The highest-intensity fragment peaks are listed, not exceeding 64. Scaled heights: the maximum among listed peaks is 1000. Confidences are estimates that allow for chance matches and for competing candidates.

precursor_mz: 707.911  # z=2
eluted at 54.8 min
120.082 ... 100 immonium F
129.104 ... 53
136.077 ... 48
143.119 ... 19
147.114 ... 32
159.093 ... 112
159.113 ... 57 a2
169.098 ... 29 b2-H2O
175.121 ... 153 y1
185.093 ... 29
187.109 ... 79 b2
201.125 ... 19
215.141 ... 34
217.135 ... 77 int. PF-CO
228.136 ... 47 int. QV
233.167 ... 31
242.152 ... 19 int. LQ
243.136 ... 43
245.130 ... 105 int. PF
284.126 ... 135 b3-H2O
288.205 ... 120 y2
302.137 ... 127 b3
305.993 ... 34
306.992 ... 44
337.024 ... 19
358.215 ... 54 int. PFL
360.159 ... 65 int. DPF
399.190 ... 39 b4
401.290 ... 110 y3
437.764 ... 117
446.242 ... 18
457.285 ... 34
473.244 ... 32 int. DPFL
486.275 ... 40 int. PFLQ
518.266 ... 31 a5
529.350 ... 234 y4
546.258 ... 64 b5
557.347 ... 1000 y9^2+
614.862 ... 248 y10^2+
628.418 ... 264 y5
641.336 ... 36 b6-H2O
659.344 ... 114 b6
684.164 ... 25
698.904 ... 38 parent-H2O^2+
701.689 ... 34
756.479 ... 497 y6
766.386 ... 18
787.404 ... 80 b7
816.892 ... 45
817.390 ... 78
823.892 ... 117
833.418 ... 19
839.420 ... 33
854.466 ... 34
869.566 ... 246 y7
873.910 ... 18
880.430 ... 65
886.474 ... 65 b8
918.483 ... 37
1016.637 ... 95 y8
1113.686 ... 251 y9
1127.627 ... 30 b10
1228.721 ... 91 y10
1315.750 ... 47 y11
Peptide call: VSDPFLQVQILR (high)
Elemental formula: C65H107N17O18 | Theoretical neutral mass: 1413.7980 Da | Intensity explained: 80% | Protein match: AP-1 complex subunit gamma-like 2 (AP1G2, O75843) | Observed mass: 1413.807 Da | Residues whose order the peaks leave open: none

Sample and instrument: Source organism: Homo sapiens. MS2 fragmentation method: HCD.